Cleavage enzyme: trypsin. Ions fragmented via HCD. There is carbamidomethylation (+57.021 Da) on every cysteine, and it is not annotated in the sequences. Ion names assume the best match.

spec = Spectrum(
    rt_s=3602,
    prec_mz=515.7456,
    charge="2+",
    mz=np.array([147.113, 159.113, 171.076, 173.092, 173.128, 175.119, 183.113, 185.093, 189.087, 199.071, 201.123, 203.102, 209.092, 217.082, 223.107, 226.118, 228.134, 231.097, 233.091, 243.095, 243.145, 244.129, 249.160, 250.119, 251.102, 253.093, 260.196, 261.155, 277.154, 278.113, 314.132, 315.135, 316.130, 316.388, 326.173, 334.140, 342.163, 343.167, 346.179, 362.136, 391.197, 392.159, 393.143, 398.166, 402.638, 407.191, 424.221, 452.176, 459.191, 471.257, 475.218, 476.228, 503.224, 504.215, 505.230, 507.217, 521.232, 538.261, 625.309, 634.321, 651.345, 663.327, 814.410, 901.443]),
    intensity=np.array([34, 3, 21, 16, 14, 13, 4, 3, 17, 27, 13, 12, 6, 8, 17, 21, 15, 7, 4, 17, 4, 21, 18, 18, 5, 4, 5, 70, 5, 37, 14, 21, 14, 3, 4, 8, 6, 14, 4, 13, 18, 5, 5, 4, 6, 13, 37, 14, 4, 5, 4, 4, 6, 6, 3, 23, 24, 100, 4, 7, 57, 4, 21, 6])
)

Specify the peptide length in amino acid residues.
Length: 8 residues.

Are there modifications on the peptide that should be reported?
No reportable modification.

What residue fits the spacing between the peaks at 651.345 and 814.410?
Difference 163.065, in line with tyrosine (Y) (residue mass 163.063).

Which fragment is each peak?
y1+ at 147.113 | y2+ at 261.155 | y3+ at 424.221 | y4+ at 538.261 | y5+ at 651.345 | y5++ at 326.173 | y6+ at 814.410 | y7+ at 901.443 | b2+ at 217.082 | y2-H2O+ at 243.145 | y2-NH3+ at 244.129 | y3-NH3+ at 407.191 | y4-NH3+ at 521.232 | y5-NH3+ at 634.321 | b2-H2O+ at 199.071 | b3-H2O+ at 362.136 | b4-H2O+ at 475.218 | a2+ at 189.087 | internal SY-CO at 223.107 | internal LN at 228.134 | internal SY-H2O at 233.091 | internal YL-CO at 249.160 | internal NY-CO at 250.119 | internal SY at 251.102 | internal YL at 277.154 | internal NY at 278.113 | internal YLN at 391.197 | internal NYN at 392.159

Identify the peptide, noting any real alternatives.
ESYLNYNK
Chance of being right: 99%

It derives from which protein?
Pyruvate carboxylase (Bd3861, Q6MGR3, Bdellovibrio bacteriovorus), residues 60 to 67.

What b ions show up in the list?
b2.